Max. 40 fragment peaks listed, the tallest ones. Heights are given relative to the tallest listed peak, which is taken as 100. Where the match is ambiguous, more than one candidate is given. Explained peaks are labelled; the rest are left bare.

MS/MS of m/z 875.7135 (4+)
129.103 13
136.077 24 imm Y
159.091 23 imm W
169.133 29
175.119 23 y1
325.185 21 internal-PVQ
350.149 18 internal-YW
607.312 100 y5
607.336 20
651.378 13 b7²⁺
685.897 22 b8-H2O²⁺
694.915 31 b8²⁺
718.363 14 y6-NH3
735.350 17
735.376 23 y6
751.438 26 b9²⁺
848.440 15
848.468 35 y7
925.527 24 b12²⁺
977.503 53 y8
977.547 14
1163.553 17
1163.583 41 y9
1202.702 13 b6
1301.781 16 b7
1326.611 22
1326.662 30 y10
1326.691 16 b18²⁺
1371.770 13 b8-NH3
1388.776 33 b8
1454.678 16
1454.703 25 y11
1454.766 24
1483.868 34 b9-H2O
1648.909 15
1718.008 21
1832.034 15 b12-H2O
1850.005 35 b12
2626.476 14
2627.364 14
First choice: (itraq8)-K(itraq8)ASYSGVSLFSNPVQYWEIQPSTFR (firm, 99%)
Molecular formula: C148[13C]14H243N39[15N]2O45 | Error: -4.2 ppm | Bond coverage: 13 of 24 | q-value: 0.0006 | Source protein: Decorin (DCN, A0ABI7XAI6) | Species: Felis catus | Precursor neutral mass: 3498.825 Da

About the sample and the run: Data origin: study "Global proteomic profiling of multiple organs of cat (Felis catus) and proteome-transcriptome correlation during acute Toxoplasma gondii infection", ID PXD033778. Source species: Felis catus. Proteolytic enzyme: trypsin. Acquired on TripleTOF 5600.